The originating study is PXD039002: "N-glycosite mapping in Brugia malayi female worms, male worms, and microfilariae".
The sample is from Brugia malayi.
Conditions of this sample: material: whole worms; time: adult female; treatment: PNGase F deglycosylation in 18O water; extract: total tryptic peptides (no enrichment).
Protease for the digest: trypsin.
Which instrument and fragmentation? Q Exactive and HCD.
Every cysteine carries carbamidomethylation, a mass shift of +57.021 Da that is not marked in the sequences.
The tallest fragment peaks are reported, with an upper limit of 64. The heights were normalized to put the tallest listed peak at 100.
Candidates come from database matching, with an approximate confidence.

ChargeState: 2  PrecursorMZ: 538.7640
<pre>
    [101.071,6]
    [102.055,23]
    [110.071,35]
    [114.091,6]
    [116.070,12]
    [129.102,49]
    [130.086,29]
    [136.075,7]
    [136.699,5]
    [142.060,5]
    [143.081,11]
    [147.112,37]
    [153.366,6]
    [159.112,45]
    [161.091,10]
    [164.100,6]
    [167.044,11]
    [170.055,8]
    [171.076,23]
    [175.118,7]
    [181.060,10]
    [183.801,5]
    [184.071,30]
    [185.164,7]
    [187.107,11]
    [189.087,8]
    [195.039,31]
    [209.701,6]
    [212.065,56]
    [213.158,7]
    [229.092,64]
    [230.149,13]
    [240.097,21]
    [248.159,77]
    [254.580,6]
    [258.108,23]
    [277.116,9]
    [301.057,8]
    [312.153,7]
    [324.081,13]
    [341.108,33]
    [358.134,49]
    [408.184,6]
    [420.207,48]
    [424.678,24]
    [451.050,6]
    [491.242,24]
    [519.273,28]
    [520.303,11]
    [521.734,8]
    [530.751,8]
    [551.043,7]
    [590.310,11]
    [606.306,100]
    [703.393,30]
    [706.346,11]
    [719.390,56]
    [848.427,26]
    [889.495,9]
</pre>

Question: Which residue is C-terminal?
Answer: Lysine, i.e. K.

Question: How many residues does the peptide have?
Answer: Number of residues: 10.

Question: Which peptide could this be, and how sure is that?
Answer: NNEISVGDTK
Match probability: 99%

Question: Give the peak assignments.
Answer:
| m/z | ion |
|---|---|
| 606.306 | y6 |
| 248.159 | y2 |
| 229.092 | b2 |
| 212.065 | b2-NH3 |
| 719.390 | y7 |
| 129.102 | y1-H2O |
| 358.134 | b3 |
| 420.207 | y4 |
| 159.112 | internal SV-CO |
| 147.112 | y1 |
| 341.108 | b3-NH3 |
| 130.086 | y1-NH3 |
| 519.273 | y5 |
| 848.427 | y8 |
| 102.055 | Imm-E |
| 230.149 | y2-H2O |
| 187.107 | internal SV |